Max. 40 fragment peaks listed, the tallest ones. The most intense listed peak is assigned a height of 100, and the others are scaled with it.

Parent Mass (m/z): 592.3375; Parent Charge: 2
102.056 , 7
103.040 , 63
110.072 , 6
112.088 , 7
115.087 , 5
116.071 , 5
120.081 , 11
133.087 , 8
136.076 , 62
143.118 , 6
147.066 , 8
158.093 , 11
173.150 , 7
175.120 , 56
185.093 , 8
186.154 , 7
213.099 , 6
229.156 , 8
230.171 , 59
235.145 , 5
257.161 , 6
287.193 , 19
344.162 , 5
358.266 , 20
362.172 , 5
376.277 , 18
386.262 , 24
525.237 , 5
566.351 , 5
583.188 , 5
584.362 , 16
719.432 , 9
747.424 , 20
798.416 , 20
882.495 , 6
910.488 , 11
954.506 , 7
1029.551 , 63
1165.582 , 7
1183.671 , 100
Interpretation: [+229.1629]-GVPTYYVR 0.99
Explained intensity: 64%
Cleavages seen: 6 of 7
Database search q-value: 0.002
Termini: one end was not made by the enzyme
Order taken from the database: P3-T4
What each peak is: 112.088 is imm R-NH3, 136.076 is imm Y, 158.093 is y1-NH3+, 175.120 is y1+, 230.171 is whole tag, 257.161 is y2-NH3+, 287.193 is b1+, 344.162 is internal PTY-H2O, 358.266 is a2+, 362.172 is internal PTY, 386.262 is b2+, 525.237 is internal PTYY, 566.351 is b4-H2O+, 584.362 is b4+, 719.432 is a5+, 747.424 is b5+, 798.416 is y6+, 882.495 is a6+, 910.488 is b6+, 1183.671 is precursor+

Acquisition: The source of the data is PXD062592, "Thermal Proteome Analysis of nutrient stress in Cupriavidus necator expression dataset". Sample species: Cupriavidus necator H16. Sample details: strain: H16; material: cells. Enzyme: trypsin. The experiment used Q Exactive as its mass spectrometer. The software merged each recognised isotope cluster into one peak at charge 1.